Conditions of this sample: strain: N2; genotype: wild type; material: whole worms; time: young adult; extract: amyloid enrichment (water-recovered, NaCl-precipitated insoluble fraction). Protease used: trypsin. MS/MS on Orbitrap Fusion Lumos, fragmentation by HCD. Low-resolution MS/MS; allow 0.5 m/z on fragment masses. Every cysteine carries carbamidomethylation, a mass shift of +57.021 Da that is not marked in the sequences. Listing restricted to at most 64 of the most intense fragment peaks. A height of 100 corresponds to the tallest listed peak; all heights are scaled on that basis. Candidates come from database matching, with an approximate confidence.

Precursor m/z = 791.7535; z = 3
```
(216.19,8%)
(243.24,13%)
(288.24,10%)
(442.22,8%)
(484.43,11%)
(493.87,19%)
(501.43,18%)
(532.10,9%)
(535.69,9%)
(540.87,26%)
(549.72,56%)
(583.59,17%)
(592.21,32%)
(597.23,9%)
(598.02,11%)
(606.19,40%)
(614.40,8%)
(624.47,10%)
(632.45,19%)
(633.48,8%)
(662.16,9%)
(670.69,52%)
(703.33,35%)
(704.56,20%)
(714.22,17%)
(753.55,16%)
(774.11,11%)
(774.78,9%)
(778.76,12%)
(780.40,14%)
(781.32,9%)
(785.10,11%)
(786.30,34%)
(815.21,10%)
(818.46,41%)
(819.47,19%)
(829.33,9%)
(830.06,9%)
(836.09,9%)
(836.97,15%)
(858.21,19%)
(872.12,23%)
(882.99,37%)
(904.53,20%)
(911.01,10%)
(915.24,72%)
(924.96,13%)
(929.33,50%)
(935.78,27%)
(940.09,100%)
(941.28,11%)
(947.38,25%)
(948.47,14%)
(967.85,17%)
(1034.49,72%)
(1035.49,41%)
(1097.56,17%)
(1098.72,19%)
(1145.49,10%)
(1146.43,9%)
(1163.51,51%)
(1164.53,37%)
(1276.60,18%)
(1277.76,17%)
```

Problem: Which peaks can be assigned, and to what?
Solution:
- y2, 288.24
- y4, 501.43
- b9 2+, 549.72
- b10 2+, 606.19
- b5, 624.47
- y5, 632.45
- y5 isotope, 633.48
- b11 2+, 670.69
- y6, 703.33
- b12 2+, 714.22
- b6, 753.55
- b13 2+, 778.76
- y7, 818.46
- y7 isotope, 819.47
- b14 2+, 836.09
- y8, 947.38
- y8 isotope, 948.47
- y9, 1034.49
- y9 isotope, 1035.49
- b9, 1097.56
- y10-H2O, 1145.49
- y10, 1163.51
- y10 isotope, 1164.53
- y11, 1276.60
- y11 isotope, 1277.76

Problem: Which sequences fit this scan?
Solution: LRKLLEESQLESEDAMNVLR - 0.99

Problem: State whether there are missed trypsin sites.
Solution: The enzyme failed to cut after R2 and K3, giving a count of 2.

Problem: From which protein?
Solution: Paramyosin (unc-15, P10567), residues 101 to 120.